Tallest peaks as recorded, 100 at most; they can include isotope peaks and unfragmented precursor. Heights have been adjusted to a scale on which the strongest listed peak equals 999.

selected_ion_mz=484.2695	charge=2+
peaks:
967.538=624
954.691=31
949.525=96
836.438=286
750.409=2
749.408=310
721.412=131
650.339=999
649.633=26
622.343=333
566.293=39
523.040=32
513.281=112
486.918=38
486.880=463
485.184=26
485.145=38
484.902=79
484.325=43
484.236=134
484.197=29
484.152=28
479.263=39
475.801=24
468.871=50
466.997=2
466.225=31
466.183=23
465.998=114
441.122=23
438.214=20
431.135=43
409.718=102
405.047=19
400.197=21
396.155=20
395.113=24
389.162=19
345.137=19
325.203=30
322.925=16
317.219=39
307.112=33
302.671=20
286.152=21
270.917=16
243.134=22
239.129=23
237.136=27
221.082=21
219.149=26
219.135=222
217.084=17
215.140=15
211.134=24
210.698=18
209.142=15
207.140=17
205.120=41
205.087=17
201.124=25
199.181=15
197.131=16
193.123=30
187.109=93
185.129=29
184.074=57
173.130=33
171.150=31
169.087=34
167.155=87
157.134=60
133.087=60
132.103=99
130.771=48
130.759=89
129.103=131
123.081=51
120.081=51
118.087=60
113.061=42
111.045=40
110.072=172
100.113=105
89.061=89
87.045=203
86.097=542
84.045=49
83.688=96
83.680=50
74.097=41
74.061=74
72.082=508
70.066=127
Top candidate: ERNLHVSL, 98%
Modifications: none
Molecular formula: C41H70N14O13
Precursor error: -0.2 ppm
Matched intensity: 56%
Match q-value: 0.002
From protein: Probable helicase with zinc finger domain (HELZ, P42694)
Stretches of unproven order: E1-R2
Annotation: 72.082: imm(V); 84.045: imm(E-H2O); 86.097: imm(L/I); 110.072: imm(H); 132.103: y1; 187.109: VS internal; 201.124: y2-H2O; 209.142: HV-CO internal; 219.135: y2; 237.136: HV internal; 286.152: b2; 400.197: b3; 409.718: b7-H2O²⁺; 513.281: b4; 622.343: a5; 650.339: b5; 721.412: a6; 749.408: b6; 750.409: b6 M+1; 836.438: b7; 967.538: parent

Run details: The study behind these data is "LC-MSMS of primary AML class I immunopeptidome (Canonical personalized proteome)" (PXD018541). The biological source of the sample is Homo sapiens. The study sought tumor-specific antigens for an anti-leukemia vaccine by deep profiling of MHC class I-presented peptides from primary acute myeloid leukemia samples of 19 patients. Immunopeptidomes were searched against personalized canonical proteomes derived from each patient's RNA sequencing. One patient sample was expanded as a xenograft tumor in immunodeficient mice. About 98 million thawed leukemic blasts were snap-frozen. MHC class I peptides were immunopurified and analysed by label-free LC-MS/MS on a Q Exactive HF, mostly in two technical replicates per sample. Experimental condition: material: leukemic blasts; clinical group: acute myeloid leukemia; extract: MHC class I peptides. The peptides were measured without protease digestion. Instrument for these spectra: Q Exactive HF.